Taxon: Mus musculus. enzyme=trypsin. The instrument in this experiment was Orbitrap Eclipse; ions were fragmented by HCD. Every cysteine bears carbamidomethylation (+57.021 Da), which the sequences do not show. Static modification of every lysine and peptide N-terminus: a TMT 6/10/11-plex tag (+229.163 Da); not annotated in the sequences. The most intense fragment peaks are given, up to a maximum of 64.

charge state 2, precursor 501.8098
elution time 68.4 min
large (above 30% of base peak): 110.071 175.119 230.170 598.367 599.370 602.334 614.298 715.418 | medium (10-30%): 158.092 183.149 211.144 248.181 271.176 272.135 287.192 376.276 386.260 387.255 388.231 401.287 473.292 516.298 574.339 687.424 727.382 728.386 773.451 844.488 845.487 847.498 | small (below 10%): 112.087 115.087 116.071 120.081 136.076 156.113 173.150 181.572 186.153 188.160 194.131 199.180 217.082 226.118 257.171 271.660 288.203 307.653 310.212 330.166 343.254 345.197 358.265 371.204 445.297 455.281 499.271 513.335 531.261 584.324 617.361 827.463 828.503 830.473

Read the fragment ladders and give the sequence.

From precursor m/z 501.8098 and charge 2+, the neutral mass comes to 1001.605 Da.

y series read C-terminus first; origin at water plus a proton (19.018):
y1 175.119: +156.101 = R
y2 288.203: +113.084 = L/I
y3 401.287: +113.084 = L/I
y5 617.361: +216.074 = a mass that would fit D + T, or E + S
What remains between the final y ion and the whole peptide (MH+)? 385.25 = a mass that would fit R, or G + V, after taking off the terminal +229.16

b ladder, starting at 1.007 for a proton, read from the N-terminus:
b1 287.192: +286.185 = G with the terminal +229.16
b2 386.260: +99.068 = V
b3 473.292: +87.032 = S
b4 602.334: +129.042 = E
b5 715.418: +113.084 = L/I
b6 828.503: +113.085 = L/I
From the last b ion up to MH+ less water: 156.10 = R

Matched to GVSELLR, 1001.607 Da calc. Caveat: nothing in these steps tells L from I.

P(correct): 99%
Ions assigned: 112.09 [imm(R-NH3)] | 158.09 [y1-NH3] | 175.12 [y1] | 230.17 [intact tag] | 271.18 [y2-NH3] | 287.19 [b1] | 288.20 [y2] | 330.17 [int. SEL] | 358.27 [a2] | 386.26 [b2] | 401.29 [y3] | 445.30 [a3] | 455.28 [b3-H2O] | 473.29 [b3] | 574.34 [a4] | 584.32 [b4-H2O] | 602.33 [b4] | 617.36 [y5] | 687.42 [a5] | 715.42 [b5] | 828.50 [b6]